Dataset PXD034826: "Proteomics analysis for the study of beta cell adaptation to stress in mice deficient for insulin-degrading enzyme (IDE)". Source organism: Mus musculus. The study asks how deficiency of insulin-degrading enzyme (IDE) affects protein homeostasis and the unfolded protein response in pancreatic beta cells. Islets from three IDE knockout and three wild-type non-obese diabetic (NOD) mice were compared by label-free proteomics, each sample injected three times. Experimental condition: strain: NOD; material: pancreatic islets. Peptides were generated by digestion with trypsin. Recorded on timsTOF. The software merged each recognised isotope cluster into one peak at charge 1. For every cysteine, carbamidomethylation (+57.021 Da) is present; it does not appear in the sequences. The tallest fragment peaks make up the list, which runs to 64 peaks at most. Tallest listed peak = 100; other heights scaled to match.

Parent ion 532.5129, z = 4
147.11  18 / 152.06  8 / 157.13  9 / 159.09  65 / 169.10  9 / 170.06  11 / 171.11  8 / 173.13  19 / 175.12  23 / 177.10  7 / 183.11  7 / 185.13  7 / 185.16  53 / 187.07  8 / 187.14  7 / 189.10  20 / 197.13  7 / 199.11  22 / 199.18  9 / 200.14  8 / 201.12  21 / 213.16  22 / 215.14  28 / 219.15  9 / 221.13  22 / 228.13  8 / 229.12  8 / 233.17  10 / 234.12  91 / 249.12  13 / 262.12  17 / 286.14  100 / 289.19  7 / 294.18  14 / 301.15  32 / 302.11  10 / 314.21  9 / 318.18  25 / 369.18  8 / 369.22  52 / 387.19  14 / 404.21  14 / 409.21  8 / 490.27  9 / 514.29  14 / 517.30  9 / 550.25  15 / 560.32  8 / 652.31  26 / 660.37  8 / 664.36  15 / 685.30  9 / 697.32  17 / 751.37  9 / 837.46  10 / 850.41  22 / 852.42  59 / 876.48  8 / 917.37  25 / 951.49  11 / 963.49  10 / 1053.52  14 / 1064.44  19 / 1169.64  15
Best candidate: LGEHNIDALEGGEQFIDAAK
ID confidence: 0.90
Formula: C92H143N25O33 | Mass error: -2.6 ppm | Matched intensity: 12% | Bond coverage: 8 of 19 | Source protein: trypsin (Prss3b, Q9CPN9) | Organism: Mus musculus | Precursor neutral mass: 2126.022 Da | Residues whose order the peaks leave open: L1-G2, E3-A8, E10-Q14
Fragment annotation:
850.41 → b8
201.12 → y2-17
147.11 → y1
664.36 → y6
404.21 → y4
387.19 → y4-17
963.49 → b9
517.30 → y5
200.14 → y2-18
171.11 → b2
289.19 → y3